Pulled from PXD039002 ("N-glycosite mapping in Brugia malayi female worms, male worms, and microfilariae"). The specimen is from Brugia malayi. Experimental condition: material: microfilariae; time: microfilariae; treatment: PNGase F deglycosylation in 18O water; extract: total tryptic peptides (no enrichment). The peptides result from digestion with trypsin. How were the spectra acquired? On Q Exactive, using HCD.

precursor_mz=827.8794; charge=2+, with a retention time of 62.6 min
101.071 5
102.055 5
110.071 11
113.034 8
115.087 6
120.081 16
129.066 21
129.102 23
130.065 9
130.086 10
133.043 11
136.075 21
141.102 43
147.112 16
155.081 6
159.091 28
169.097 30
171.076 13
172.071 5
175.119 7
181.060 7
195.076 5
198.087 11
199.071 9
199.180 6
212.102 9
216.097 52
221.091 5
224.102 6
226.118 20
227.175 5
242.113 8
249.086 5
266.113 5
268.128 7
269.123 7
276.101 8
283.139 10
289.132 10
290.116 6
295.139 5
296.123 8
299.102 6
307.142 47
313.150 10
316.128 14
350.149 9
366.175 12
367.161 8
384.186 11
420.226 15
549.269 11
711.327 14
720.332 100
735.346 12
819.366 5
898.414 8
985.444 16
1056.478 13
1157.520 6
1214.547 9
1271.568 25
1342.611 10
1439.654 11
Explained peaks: internal AG-CO at 101.071, E immonium at 102.055, internal AG at 129.066, y1-H2O at 129.102, y1-NH3 at 130.086, C(cam) immonium at 133.043, Y immonium at 136.075, internal PA-CO at 141.102, y1 at 147.112, W immonium at 159.091, internal PA at 169.097, b2-H2O at 198.087, b2-NH3 at 199.071, internal NP at 212.102, b2 at 216.097, internal PAG at 226.118, internal NPA at 283.139, y2-H2O at 289.132, y2-NH3 at 290.116, b3-H2O at 295.139, b3-NH3 at 296.123, y2 at 307.142, b3 at 313.150, internal WE at 316.128, internal YW at 350.149, b4-H2O at 366.175, b4-NH3 at 367.161, b4 at 384.186, y3 at 420.226, y4 at 549.269, y13-H2O 2+ at 711.327, y13 2+ at 720.332, y5 at 735.346, prec-NH3 2+ at 819.366, y6 at 898.414, y7 at 985.444, y8 at 1056.478, y9 at 1157.520, y10 at 1214.547, y11 at 1271.568, y12 at 1342.611, y13 at 1439.654
Best match: TNPAGGTASYWEIC[Carbamidomethyl]K
Posterior probability: 99%
Competing matches: -
Monoisotopic mass: 1653.7457 Da
Error: -0.9 ppm
Backbone bonds with an ion: 13 of 14
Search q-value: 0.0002
Measured neutral mass: 1653.744 Da
Order taken from the database: T1-N2